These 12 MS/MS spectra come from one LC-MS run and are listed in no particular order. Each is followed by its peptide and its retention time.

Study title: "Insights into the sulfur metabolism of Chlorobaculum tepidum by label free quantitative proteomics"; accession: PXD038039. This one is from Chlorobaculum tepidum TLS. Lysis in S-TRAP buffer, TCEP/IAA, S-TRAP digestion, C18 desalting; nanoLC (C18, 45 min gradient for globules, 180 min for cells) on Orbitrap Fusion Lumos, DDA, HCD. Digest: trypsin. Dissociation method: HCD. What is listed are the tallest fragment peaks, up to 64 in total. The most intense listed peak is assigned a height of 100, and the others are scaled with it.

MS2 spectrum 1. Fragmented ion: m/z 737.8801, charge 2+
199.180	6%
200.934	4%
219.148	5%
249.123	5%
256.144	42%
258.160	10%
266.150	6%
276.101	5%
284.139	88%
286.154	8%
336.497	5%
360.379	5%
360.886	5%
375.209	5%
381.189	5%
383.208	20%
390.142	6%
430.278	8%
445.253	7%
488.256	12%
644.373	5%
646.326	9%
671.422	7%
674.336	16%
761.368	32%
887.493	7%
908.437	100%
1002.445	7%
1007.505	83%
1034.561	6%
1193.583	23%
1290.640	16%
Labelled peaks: 256.144 is internal-PW-CO, 258.160 is internal-WV-CO, 284.139 is internal-PW, 286.154 is internal-WV, 381.189 is y6²⁺, 383.208 is internal-PWV, 488.256 is y4, 674.336 is y5, 761.368 is y6, 908.437 is y7, 1007.505 is y8, 1193.583 is y9, 1290.640 is y10
Matches: {"AIPWVFSWNQAR": "firm"}
Elution time: 163.8 minutes

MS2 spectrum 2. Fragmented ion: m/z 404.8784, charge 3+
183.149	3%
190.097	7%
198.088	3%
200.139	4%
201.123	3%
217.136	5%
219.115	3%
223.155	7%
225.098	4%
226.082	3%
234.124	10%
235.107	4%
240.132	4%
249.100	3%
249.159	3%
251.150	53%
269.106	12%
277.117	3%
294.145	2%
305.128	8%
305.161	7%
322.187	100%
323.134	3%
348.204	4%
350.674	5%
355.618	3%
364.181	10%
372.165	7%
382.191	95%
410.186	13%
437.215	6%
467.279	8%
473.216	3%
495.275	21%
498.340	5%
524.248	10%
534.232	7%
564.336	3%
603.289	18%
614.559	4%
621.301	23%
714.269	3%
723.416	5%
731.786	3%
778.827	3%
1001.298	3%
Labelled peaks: 223.155 is a2, 251.150 is b2, 269.106 is internal-HM, 305.161 is y2-NH3, 322.187 is y2, 350.674 is y6-H2O²⁺, 364.181 is b3-H2O, 382.191 is b3, 437.215 is y3, 467.279 is a4, 495.275 is b4, 524.248 is y4, 603.289 is y5-H2O, 621.301 is y5
Matches: {"LHMLPPSDFR": "firm"}
Elution time: 108.8 minutes

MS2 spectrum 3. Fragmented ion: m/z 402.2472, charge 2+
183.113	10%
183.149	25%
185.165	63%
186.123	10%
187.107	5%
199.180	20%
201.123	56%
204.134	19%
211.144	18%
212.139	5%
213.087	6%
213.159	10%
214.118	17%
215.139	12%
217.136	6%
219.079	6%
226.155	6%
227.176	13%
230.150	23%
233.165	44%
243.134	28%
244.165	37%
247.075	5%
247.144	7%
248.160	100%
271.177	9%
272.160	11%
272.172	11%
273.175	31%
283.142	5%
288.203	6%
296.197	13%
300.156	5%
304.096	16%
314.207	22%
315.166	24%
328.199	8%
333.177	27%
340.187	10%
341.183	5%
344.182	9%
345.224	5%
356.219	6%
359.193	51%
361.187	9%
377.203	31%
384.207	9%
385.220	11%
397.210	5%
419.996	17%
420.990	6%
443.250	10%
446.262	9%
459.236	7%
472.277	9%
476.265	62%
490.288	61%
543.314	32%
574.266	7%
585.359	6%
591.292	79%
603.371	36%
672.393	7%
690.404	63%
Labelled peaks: 183.113 is b2-H2O, 201.123 is b2, 230.150 is y2-H2O, 248.160 is y2, 296.197 is b3-H2O, 314.207 is b3, 344.182 is internal-LET, 356.219 is internal-ILE, 359.193 is y3-H2O, 377.203 is y3, 443.250 is internal-SILE, 472.277 is y4-H2O, 490.288 is y4, 585.359 is y5-H2O, 603.371 is y5, 672.393 is y6-H2O, 690.404 is y6
Matches: {"LSILETK": "firm"}
Elution time: 83.8 minutes

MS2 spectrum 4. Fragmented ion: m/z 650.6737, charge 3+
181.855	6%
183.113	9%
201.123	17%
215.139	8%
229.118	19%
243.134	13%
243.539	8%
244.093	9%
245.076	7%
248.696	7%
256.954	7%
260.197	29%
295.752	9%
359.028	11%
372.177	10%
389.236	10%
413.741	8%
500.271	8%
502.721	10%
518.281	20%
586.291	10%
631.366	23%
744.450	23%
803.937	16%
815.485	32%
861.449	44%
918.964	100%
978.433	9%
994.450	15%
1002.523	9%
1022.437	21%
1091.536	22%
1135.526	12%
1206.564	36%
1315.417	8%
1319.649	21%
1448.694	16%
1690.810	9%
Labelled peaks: 201.123 is a2, 215.139 is internal-TL, 229.118 is b2, 243.134 is internal-IE, 245.076 is internal-DE, 260.197 is y2, 372.177 is internal-IEE, 389.236 is y3, 500.271 is y4-H2O, 502.721 is b8-H2O²⁺, 518.281 is y4, 631.366 is y5, 744.450 is y6, 803.937 is y13²⁺, 815.485 is y7, 861.449 is y14²⁺, 918.964 is y15²⁺, 994.450 is a8, 1022.437 is b8, 1135.526 is b9, 1206.564 is b10, 1319.649 is b11, 1690.810 is b14
Matches: {"IDDEYRETLALIEELK": "firm"}
Elution time: 169.5 minutes

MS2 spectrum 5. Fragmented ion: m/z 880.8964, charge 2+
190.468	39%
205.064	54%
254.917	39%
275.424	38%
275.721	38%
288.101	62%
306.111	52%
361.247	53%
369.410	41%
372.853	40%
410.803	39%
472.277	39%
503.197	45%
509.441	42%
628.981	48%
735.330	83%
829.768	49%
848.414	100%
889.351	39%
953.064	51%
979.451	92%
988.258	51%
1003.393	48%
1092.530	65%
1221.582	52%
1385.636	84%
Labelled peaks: 205.064 is b2, 288.101 is b3-H2O, 306.111 is b3, 735.330 is y6, 848.414 is y7, 979.451 is y8, 1092.530 is y9, 1221.582 is y10
Matches: {"GM[+15.9949]TAYELMLSESQER": "firm"}
Elution time: 110.0 minutes

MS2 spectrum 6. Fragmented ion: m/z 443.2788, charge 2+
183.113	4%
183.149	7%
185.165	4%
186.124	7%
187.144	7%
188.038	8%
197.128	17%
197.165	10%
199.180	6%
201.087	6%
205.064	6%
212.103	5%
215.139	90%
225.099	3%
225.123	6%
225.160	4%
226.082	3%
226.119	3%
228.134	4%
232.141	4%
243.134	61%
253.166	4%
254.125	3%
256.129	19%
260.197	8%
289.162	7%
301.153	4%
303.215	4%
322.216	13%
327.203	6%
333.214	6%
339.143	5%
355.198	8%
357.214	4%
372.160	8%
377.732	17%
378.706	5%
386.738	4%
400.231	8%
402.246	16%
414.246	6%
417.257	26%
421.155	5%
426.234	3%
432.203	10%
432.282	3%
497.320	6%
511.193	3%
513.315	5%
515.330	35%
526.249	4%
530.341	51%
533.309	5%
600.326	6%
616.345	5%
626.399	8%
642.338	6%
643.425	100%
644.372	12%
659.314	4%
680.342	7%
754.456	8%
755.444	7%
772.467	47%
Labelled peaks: 215.139 is a2, 225.123 is b2-H2O, 228.134 is internal-VGA, 243.134 is b2, 303.215 is y2, 322.216 is y6²⁺, 377.732 is y7-H2O²⁺, 386.738 is y7²⁺, 414.246 is y4-NH3, 513.315 is y5-NH3, 530.341 is y5, 626.399 is y6-NH3, 643.425 is y6, 754.456 is y7-H2O, 755.444 is y7-NH3, 772.467 is y7
Matches: {"LEIVGARK": "good"}
Elution time: 77.7 minutes

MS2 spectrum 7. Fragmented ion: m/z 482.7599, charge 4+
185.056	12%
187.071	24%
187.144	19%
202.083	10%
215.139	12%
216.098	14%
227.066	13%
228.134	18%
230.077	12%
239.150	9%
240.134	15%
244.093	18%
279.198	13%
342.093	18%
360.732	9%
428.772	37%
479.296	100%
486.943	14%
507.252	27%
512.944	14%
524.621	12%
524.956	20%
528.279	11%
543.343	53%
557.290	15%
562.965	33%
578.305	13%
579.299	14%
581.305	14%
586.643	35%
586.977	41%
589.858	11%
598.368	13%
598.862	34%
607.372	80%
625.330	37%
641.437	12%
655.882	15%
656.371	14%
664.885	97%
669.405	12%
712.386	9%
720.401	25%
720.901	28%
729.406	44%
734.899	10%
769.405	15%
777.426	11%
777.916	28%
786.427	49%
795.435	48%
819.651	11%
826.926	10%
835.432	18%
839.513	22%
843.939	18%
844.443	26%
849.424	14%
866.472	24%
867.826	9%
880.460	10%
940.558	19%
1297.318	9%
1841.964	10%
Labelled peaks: 187.071 is internal-AD, 202.083 is internal-DN-CO, 216.098 is internal-NE-CO, 230.077 is internal-DN, 244.093 is internal-NE, 279.198 is y4²⁺, 428.772 is y7²⁺, 479.296 is y8²⁺, 524.621 is y13³⁺, 524.956 is y13³⁺ isotope, 543.343 is y9²⁺, 562.965 is y14³⁺, 586.643 is y15³⁺, 586.977 is y15³⁺ isotope, 598.368 is y10-H2O²⁺, 598.862 is y10-NH3²⁺, 607.372 is y10²⁺, 655.882 is y11-H2O²⁺, 656.371 is y11-NH3²⁺, 664.885 is y11²⁺, 669.405 is y5-NH3, 720.401 is y12-H2O²⁺, 720.901 is y12-H2O²⁺ isotope, 729.406 is y12²⁺, 777.426 is y13-H2O²⁺, 777.916 is y13-NH3²⁺, 786.427 is y13²⁺, 835.432 is y14-NH3²⁺, 839.513 is y7-NH3, 843.939 is y14²⁺, 844.443 is y14²⁺ isotope, 940.558 is y8-NH3
Matches: {"AVADNEDQKTGIEIIRR": "firm"}
Probably mixed in: VAGITSVYR (2+, m/z 483.27): 228.134 is b3, 625.330 is y5, 795.435 is y7, 866.472 is y8
Elution time: 77.3 minutes

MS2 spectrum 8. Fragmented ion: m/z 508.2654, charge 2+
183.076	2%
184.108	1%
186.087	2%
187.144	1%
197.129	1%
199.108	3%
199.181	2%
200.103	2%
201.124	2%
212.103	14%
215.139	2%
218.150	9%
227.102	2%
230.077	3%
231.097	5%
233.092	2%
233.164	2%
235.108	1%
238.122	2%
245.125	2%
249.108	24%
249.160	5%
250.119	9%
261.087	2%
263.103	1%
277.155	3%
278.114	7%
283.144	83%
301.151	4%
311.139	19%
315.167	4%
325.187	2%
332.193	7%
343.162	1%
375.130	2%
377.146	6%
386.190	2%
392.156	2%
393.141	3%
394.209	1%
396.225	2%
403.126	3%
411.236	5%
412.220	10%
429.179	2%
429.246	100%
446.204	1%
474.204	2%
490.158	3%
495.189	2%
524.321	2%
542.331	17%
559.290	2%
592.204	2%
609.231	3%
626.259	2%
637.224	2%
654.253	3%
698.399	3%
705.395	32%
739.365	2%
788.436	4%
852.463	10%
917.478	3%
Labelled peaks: 184.108 is internal-PN-CO, 186.087 is internal-NA, 201.124 is y2-NH3, 212.103 is internal-PN, 218.150 is y2, 249.160 is internal-YL-CO, 277.155 is internal-YL, 283.144 is a2, 311.139 is b2, 315.167 is y3-NH3, 325.187 is internal-LPN, 332.193 is y3, 396.225 is internal-LPNA, 411.236 is y4-H2O, 412.220 is y4-NH3, 429.246 is y4, 446.204 is a3, 474.204 is b3, 542.331 is y5, 705.395 is y6, 852.463 is y7
Matches: {"YFYLPNAK": "firm"}
Elution time: 98.8 minutes

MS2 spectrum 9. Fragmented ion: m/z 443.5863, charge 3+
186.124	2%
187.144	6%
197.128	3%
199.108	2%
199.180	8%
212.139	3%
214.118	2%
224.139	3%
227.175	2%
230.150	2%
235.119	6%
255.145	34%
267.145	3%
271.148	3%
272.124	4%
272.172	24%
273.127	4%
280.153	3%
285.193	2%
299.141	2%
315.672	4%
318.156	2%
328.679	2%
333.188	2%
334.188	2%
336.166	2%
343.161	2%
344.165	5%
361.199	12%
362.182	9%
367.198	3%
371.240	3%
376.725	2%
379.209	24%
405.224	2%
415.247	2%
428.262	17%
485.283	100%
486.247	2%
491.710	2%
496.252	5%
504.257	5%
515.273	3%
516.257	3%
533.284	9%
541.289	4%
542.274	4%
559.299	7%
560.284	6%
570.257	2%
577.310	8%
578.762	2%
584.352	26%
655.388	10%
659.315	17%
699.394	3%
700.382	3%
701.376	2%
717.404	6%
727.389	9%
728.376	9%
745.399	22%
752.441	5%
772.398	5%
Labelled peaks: 186.124 is y3²⁺, 197.128 is internal-VP, 199.108 is internal-PT, 214.118 is internal-VGG, 224.139 is b2-H2O, 235.119 is internal-HP, 255.145 is y2-NH3, 272.172 is y2, 280.153 is b5-H2O²⁺, 318.156 is internal-HPT-H2O, 328.679 is b6-H2O²⁺, 336.166 is internal-HPT, 361.199 is b3-H2O, 362.182 is b3-NH3, 367.198 is internal-PTPA, 371.240 is y3, 376.725 is y8²⁺, 379.209 is b3, 428.262 is y4, 485.283 is y5, 559.299 is b5-H2O, 560.284 is b5-NH3, 577.310 is b5, 584.352 is y6, 655.388 is y7, 717.404 is a7, 727.389 is b7-H2O, 728.376 is b7-NH3, 745.399 is b7, 752.441 is y8
Matches: {"QLHPTPAVGGVPR": "firm"}
Elution time: 71.7 minutes

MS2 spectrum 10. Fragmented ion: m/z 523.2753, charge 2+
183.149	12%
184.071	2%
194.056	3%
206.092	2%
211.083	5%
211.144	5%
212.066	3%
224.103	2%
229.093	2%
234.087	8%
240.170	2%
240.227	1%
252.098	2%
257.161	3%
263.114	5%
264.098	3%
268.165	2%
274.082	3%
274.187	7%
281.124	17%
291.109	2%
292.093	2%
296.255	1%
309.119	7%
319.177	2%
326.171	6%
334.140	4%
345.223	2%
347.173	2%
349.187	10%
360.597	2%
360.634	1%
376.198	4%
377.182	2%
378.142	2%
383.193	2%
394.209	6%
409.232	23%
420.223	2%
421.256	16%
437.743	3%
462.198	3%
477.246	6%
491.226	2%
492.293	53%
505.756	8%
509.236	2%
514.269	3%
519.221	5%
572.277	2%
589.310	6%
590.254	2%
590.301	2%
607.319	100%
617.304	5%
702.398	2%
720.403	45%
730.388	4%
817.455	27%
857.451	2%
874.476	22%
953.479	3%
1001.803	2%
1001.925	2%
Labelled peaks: 183.149 is internal-PL-CO, 211.083 is b3-H2O, 211.144 is internal-PL, 212.066 is b3-NH3, 229.093 is b3, 257.161 is y2-NH3, 268.165 is internal-GPL, 274.187 is y2, 309.119 is b4-NH3, 326.171 is internal-PLD, 334.140 is internal-DAF, 383.193 is internal-GPLD, 409.232 is y7²⁺, 421.256 is y3, 437.743 is y8²⁺, 492.293 is y4, 514.269 is parent-H2O²⁺, 589.310 is y5-H2O, 607.319 is y5, 702.398 is y6-H2O, 720.403 is y6, 817.455 is y7, 857.451 is y8-NH3, 874.476 is y8
Matches: {"GNGPLDAFVR": "firm"}
Elution time: 111.8 minutes

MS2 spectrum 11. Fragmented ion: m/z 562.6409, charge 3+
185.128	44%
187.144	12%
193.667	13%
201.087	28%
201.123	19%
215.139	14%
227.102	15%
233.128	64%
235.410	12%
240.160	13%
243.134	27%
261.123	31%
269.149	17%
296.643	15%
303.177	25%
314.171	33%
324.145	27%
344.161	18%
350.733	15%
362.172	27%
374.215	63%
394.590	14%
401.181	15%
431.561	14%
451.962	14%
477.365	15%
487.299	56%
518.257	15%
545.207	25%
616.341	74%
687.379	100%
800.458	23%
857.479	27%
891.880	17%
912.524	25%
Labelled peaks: 185.128 is b2, 201.087 is internal-EA, 215.139 is internal-LE-CO, 243.134 is internal-LE, 303.177 is y2, 314.171 is b3, 374.215 is y3, 487.299 is y4, 616.341 is y5, 687.379 is y6, 800.458 is y7, 857.479 is y8
Matches: {"ALEALETTGLAELAQR": "firm"}
Elution time: 141.3 minutes

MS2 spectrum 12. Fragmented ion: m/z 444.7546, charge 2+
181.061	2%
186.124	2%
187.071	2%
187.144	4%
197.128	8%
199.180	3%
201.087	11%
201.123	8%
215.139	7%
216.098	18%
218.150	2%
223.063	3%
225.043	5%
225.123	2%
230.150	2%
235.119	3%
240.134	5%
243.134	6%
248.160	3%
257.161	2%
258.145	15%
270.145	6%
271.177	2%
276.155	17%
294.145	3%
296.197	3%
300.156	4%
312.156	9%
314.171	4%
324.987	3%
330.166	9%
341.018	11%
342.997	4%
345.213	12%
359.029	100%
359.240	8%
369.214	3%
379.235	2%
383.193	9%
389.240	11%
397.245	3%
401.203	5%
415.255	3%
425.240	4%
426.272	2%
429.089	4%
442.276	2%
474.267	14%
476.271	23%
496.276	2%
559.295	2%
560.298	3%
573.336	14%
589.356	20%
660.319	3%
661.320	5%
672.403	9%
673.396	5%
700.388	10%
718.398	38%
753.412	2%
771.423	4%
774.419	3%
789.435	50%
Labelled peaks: 258.145 is y2-H2O, 276.155 is y2, 300.156 is b3, 312.156 is internal-ELS-H2O, 314.171 is internal-AEL, 330.166 is internal-ELS, 389.240 is y3, 401.203 is internal-AELS, 476.271 is y4, 589.356 is y5, 700.388 is y6-H2O, 718.398 is y6, 771.423 is y7-H2O, 789.435 is y7
Matches: {"VAELSLEK": "firm"}
Elution time: 70.8 minutes